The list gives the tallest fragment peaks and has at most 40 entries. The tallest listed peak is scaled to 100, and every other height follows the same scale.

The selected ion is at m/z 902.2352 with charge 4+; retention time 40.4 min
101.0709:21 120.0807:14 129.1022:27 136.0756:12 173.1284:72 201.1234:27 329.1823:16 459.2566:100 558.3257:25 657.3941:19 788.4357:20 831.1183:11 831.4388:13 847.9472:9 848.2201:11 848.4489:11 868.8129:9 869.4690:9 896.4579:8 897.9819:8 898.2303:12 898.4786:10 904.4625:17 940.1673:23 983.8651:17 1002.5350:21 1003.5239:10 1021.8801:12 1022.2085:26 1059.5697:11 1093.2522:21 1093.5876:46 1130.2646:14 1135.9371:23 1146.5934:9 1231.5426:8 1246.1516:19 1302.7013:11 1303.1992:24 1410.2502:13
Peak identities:
459.2566	y4
558.3257	y5 +V
657.3941	y6 +V
788.4357	y7 +M
1002.5350	y9 +VD
1021.8801	y29^3
1059.5697	y30^3 +L
1093.2522	y31^3 +T
1135.9371	y32^3 +Q
201.1234	b2 +TV
329.1823	b3 +Q
1246.1516	b24^2
831.1183	b24^3
1302.7013	b25^2 +I
868.8129	b25^3
940.1673	b27^3 +VD
129.1022	y1-18
173.1284	a2
897.9819	precursor-17^4
101.0709	imm. Q
120.0807	imm. F
898.2303	precursor-17^4 iso1
898.4786	precursor-17^4 iso2
1022.2085	y29^3 iso1
1093.5876	y31^3 iso1
1303.1992	b25^2 iso1
Putative peptide: TVQTLDALKNLGFKEATRSGCSIGIVDMVVPSQK - 0.90
Mods: none
Elemental formula: C156H265N43O50S2
Calculated monoisotopic mass: 3604.8957 Da
Precursor mass error: +4.4 ppm
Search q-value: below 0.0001
Source protein: DNA-directed RNA polymerase subunit beta' (rpoC, B2UQY1)
Taxon: Akkermansia muciniphila
Measured neutral mass: 3604.912 Da
Residues whose order the peaks leave open: T1-V2, D6-G24, V26-D27, P31-K34

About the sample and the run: Material from Akkermansia muciniphila ATCC BAA-835 was analysed. Cell pellets lysed by sonication in Tris buffer, proteins reduced, alkylated and trypsin digested; peptides analysed by nanoLC-MS/MS on an nLC1000 with an Orbitrap Exploris 480. Recorded for this sample: strain: MucT (ATCC BAA-835); material: cells; medium: basal medium; treatment: vehicle control; time: 21 h. The protein sample was treated with trypsin for digestion. The peptide ions were fragmented by HCD; the mass spectrometer was Orbitrap Exploris 480.